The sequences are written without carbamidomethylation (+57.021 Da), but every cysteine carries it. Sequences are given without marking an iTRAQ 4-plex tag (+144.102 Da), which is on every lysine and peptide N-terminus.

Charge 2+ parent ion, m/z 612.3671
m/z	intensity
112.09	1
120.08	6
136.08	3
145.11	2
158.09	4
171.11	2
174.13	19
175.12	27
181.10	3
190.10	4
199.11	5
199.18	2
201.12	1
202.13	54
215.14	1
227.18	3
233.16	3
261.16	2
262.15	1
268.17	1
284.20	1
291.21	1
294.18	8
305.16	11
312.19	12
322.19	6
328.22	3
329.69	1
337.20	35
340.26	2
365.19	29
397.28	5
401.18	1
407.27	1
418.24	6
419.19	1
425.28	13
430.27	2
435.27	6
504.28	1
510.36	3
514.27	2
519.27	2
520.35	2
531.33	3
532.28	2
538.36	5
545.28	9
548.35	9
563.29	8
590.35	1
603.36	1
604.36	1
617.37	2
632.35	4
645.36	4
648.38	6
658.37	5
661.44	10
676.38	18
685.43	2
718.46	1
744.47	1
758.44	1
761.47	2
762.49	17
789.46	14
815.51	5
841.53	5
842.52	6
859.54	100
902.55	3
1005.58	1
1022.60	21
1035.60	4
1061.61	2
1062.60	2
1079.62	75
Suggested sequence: GYPTLLLFR
Match confidence: 0.99
Alternative assignments: none in contention
Modifications: only the fixed ones; Matched intensity: 79%; Bond coverage: 8 of 8; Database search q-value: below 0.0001; Organism: Mus musculus; Observed mass: 1222.720 Da; Residues the ladder does not order: none
Identified fragments: 112.09 -> immonium R-NH3; 120.08 -> immonium F; 136.08 -> immonium Y; 145.11 -> tag ion; 158.09 -> y1-NH3; 171.11 -> internal PT-CO; 174.13 -> a1; 175.12 -> y1; 181.10 -> internal PT-H2O; 199.11 -> internal PT; 199.18 -> internal LL-CO; 202.13 -> b1; 215.14 -> internal TL; 227.18 -> internal LL; 233.16 -> internal LF-CO; 261.16 -> internal LF; 294.18 -> internal PTL-H2O; 305.16 -> y2-NH3; 312.19 -> internal PTL; 322.19 -> y2; 328.22 -> internal TLL; 337.20 -> a2; 340.26 -> internal LLL; 365.19 -> b2; 418.24 -> y3-NH3; 425.28 -> internal PTLL; 430.27 -> y7^2; 435.27 -> y3; 531.33 -> y4-NH3; 538.36 -> internal PTLLL; 545.28 -> b4-H2O; 548.35 -> y4; 563.29 -> b4; 603.36 -> precursor-H2O^2; 648.38 -> a5; 658.37 -> b5-H2O; 661.44 -> y5; 676.38 -> b5; 685.43 -> internal PTLLLF; 744.47 -> y6-H2O; 761.47 -> a6; 762.49 -> y6; 789.46 -> b6; 841.53 -> y7-H2O; 842.52 -> y7-NH3; 859.54 -> y7; 902.55 -> b7; 1005.58 -> y8-NH3; 1022.60 -> y8

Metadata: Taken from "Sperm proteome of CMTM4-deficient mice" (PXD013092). The sample was obtained from Mus musculus. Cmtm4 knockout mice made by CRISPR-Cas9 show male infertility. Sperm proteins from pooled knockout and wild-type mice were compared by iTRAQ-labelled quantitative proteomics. The protease here was trypsin. MS/MS acquired on Q Exactive.